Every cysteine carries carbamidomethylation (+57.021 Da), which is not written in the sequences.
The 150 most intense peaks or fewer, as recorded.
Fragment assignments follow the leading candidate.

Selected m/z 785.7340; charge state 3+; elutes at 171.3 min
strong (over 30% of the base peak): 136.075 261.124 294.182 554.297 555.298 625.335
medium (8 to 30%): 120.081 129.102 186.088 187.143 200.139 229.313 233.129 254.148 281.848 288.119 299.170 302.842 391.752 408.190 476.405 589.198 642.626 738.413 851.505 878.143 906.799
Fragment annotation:
y(2) +FK: 294.182
y(4) +PY: 554.297
y(5) +A: 625.335
y(6) +L: 738.413
y(7) +L: 851.505
y(1)-H2O: 129.102
a(2): 187.143
AN internal: 186.088
PY-CO internal: 233.129
PY internal: 261.124
TDA internal: 288.119
ANI internal: 299.170
PYF internal: 408.190
imm. F: 120.081
imm. Y: 136.075
y(4) isotope: 555.298
What it could be: {"ITDAYNDDANIANLLLAPYFK": "probable"}
Modified residues: none
Formula: C108H163N25O34
Precursor error: +0.3 ppm
Backbone bonds with an ion: 5 of 20
Protein's organism: Proteus mirabilis
Precursor neutral mass: 2354.180 Da

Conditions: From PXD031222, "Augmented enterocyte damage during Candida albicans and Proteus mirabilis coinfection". The study covers Candida albicans and Proteus mirabilis HI4320. The study asks why coinfection of enterocytes with Candida albicans and Proteus mirabilis causes more host cell damage than either microbe alone. For proteomics, P. mirabilis was grown in plain cell culture medium (KBM) or in Candida-conditioned KBM (CCM) for 5 h. Bacterial pellets (proteome) and supernatants (secretome) were analysed to compare hemolysin HpmA abundance. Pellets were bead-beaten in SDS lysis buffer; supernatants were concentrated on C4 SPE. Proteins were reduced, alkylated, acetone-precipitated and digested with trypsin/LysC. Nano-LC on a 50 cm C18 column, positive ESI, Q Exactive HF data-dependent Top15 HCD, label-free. Digestion: trypsin. Recorded on Q Exactive HF.